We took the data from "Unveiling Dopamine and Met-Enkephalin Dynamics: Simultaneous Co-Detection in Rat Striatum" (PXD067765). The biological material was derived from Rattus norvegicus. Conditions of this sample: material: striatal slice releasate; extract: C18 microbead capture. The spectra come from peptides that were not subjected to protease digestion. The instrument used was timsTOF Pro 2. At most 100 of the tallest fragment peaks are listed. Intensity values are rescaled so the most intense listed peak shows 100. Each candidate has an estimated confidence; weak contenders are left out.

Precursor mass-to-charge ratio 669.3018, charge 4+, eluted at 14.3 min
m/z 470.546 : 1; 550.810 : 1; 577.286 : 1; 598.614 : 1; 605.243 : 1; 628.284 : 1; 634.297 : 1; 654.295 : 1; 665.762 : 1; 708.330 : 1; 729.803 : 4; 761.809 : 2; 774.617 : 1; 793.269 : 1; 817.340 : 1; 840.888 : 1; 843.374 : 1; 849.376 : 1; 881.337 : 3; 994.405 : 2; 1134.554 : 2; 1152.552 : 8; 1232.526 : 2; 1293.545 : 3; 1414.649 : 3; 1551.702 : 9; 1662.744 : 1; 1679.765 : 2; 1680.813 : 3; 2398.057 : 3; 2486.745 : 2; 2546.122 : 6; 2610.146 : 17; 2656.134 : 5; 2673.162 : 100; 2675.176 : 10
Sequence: [+42.0106]-SFGRDM[+15.9949]ELEHFDERDKAQRYS
Estimated probability: 90%
Calculated mass: 2673.1878 Da
Mass error: -3.6 ppm
Explained intensity: 19%
Backbone bonds with an ion: 7 of 20
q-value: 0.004
Organism: Rattus norvegicus
Observed mass: 2673.178 Da
Matched peaks: y12 = 1551.70 | y9 = 1152.55 | y11 = 1414.65 | b7 = 881.34 | y19 = 2398.06 | b12 2+ = 761.81 | b8 = 994.41 | y9-H2O = 1134.55 | y10 2+ = 634.30 | y14 3+ = 598.61 | y13 2+ = 840.89 | b13-H2O 2+ = 817.34 | y13-H2O = 1662.74